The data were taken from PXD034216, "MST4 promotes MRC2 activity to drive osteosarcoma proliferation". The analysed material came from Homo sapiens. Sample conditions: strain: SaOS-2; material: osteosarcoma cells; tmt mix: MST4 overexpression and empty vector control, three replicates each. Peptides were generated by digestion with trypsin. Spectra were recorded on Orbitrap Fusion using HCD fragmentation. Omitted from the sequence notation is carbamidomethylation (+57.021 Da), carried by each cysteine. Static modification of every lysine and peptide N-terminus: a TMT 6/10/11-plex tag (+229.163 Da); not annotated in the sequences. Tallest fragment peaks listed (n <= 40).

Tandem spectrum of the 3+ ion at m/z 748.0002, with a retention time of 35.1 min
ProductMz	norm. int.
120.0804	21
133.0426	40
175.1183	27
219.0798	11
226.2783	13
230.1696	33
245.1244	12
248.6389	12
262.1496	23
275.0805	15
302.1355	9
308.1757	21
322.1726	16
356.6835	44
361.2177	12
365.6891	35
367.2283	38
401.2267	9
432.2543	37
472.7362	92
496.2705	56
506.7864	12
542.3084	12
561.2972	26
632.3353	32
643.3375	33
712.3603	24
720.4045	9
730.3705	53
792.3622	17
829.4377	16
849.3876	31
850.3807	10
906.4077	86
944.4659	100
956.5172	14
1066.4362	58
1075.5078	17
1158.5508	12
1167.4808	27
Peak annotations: y1 175.12 | y2 262.15 | y3 361.22 | y4 432.25 | y5 561.30 | y6 632.34 | y7 792.36 | y8 849.39 | y9 906.41 | y10 1066.44 | y11 1167.48 | b1 367.23 | b2 496.27 | b2(2+) 248.64 | b3 643.34 | b3(2+) 322.17 | b4 730.37 | b4(2+) 365.69 | b5 829.44 | b6 944.47 | b6(2+) 472.74 | b7 1075.51 | y2-NH3 245.12 | b4-H2O 712.36 | b4-H2O(2+) 356.68 | b8-H2O 1158.55 | int CGG 275.08 | int SVD 302.14 | immonium F 120.08 | immonium C(cam) 133.04 | whole tag 230.17
Potential peptides:
  HEFSVDMTCGGCAEAVSR, 99%
Elemental formula: C88[13C]4H145N26[15N]O32S3; Error: -1.2 ppm; Bond coverage: 17 of 17; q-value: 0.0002; From protein: Copper transport protein ATOX1 (ATOX1, O00244); Taxon: Homo sapiens; Order taken from the database: none